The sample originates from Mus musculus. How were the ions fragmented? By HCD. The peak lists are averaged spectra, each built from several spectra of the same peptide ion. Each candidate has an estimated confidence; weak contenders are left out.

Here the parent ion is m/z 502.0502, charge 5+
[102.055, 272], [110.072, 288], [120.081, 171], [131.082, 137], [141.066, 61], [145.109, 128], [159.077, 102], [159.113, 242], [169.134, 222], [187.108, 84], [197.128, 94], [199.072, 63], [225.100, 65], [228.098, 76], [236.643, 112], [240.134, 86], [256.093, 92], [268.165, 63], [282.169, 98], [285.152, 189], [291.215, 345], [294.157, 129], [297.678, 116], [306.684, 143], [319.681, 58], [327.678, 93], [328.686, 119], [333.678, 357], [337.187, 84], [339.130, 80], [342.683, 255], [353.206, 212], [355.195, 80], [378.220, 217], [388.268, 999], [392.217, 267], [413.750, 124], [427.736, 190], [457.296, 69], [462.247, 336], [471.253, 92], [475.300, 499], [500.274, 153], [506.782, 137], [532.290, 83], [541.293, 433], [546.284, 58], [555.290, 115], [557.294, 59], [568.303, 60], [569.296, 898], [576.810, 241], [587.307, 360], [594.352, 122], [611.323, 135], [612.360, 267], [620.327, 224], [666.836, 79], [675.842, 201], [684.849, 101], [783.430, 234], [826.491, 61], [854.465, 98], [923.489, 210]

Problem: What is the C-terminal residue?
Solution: K (lysine).

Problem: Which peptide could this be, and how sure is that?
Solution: [+144.1021]-HAFSPVASVESAS[+79.9663]GETLHSPK[+144.1021]
Certainty: 0.85
Alternative assignments: [+144.1021]-HAFSPVASVES[+79.9663]ASGETLHSPK[+144.1021] 0.10
The fragments leave the site open.

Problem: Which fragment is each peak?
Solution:
- y1 +K[+144.1021], 291.215
- y2 +P, 388.268
- y3 +S, 475.300
- y4 +H, 612.360
- y4++, 306.684
- y6 +TL, 826.491
- y6++, 413.750
- y8++ +GE, 506.782
- b1 +[+144.1021]-H, 282.169
- b2 +A, 353.206
- b3 +F, 500.274
- b4 +S, 587.307
- b4++, 294.157
- b5++ +P, 342.683
- b6 +V, 783.430
- b6++, 392.217
- b7 +A, 854.465
- b7++, 427.736
- b8++ +S, 471.253
- y3-H2O, 457.296
- y4-H2O, 594.352
- y4-H2O++, 297.678
- y9-H3PO4++, 541.293
- y10-H3PO4++, 576.810
- y11-H3PO4++, 620.327
- y12-H3PO4++, 684.849
- b4-H2O, 569.296
- b4-H2O++, 285.152
- b5-H2O++, 333.678
- b8-H2O, 923.489
- b8-H2O++, 462.247
- int(AS-CO), 131.082
- int(AS-H2O), 141.066
- int(AS), 159.077
- int(SV-CO), 159.113
- int(PV-CO), 169.134
- int(SV), 187.108
- int(PV), 197.128
- int(HS), 225.100
- int(PVA), 268.165
- int(SPVA), 355.195
- imm(E), 102.055
- imm(H), 110.072
- imm(F), 120.081
- tag ion, 145.109

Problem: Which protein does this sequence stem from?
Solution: Alpha-2-HS-glycoprotein (Ahsg, P29699), residues 302 to 322.

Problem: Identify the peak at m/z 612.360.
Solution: m/z 612.360 is y4: the last 4 residues (HSPK), charge 1+.

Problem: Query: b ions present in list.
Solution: b1, b2, b3, b4, b5, b6, b7 and b8.